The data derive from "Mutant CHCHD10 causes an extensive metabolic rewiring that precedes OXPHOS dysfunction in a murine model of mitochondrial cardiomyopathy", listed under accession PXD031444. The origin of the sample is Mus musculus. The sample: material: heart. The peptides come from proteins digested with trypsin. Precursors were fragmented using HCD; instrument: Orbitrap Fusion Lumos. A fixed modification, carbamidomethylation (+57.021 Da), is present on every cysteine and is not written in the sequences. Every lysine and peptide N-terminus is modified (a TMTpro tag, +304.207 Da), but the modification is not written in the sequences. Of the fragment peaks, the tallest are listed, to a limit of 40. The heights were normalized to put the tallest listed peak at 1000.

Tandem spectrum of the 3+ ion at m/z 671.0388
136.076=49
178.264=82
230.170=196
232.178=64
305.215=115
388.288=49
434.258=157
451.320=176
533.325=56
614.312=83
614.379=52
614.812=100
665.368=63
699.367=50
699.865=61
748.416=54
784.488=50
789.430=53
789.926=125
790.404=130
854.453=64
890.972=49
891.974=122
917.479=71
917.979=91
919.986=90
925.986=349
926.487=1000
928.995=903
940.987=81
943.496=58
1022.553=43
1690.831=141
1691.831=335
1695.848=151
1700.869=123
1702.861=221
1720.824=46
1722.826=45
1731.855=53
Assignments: y1 451.320 | y2 614.379 | y4 784.488 | y6 1022.553 | y11^2+ 789.430 | b1 434.258 | b2 533.325 | b4 748.416 | precursor-17^3+ 665.368 | imm. Y 136.076 | tag ion 305.215
First choice: EVSQLQSEVAYK + a sodium ion in place of a proton (+21.982 Da) (site open)
Probability: 40%
Measured neutral mass: 2010.095 Da